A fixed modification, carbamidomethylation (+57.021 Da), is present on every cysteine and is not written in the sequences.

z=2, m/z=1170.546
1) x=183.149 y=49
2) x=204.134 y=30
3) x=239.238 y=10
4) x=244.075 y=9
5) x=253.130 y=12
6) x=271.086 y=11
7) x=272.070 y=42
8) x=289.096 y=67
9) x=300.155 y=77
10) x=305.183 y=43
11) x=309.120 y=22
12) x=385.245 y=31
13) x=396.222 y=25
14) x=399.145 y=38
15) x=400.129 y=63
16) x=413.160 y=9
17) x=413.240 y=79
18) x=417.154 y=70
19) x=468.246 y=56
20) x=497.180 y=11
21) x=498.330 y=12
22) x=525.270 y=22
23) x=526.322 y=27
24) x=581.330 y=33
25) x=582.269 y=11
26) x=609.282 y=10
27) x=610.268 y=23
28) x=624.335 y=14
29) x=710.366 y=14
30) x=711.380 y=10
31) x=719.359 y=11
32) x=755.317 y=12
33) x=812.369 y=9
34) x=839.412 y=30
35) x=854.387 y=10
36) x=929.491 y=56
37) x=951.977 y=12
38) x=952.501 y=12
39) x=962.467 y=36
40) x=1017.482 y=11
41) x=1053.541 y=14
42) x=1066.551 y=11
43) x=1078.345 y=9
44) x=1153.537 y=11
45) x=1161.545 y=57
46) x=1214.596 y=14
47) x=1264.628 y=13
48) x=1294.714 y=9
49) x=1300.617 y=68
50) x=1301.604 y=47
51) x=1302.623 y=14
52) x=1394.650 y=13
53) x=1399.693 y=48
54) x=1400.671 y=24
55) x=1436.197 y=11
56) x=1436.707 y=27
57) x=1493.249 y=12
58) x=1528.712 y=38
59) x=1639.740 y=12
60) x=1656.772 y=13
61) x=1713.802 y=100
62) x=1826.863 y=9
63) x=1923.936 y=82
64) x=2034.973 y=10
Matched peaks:
* 204.13 = y2
* 305.18 = y3
* 468.25 = y4
* 581.33 = y5
* 710.37 = y6
* 839.41 = y7
* 952.50 = y8
* 1053.54 = y9
* 1300.62 = y11
* 1399.69 = y12
* 1528.71 = y13
* 1656.77 = y14
* 1713.80 = y15
* 1826.86 = y16
* 1923.94 = y17
* 962.47 = y17++
* 289.10 = b2
* 417.15 = b3
* 812.37 = b7
* 1639.74 = y14-NH3
* 2034.97 = y18-NH3
* 1017.48 = y18-H2O++
* 271.09 = b2-H2O
* 272.07 = b2-NH3
* 399.15 = b3-H2O
* 400.13 = b3-NH3
* 497.18 = b4-NH3
* 609.28 = b5-H2O
* 610.27 = b5-NH3
* 1161.55 = precursor-H2O++
* 396.22 = int QPIG
* 525.27 = int PIGQE
* 624.34 = int PIGQEV
Sequence: QCQPIGQEVSCTLEELYTGK 99%
Share of listed intensity explained: 62% | Backbone bonds with an ion: 16 of 19 | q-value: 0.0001 | Protein match: Chaperone protein DnaJ subfamily A (GL50803_009808, A8BQU9) | Residues: 101-120 | Species: Giardia intestinalis | Residues the ladder does not order: Q1-C2, S10-C11, G19-K20

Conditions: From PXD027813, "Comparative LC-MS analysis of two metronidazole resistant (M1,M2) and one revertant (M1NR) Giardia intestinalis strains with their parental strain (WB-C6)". The biological source of the sample is Giardia lamblia ATCC 50803. The protease used was trypsin. Recorded with HCD fragmentation (instrument: Q Exactive Plus).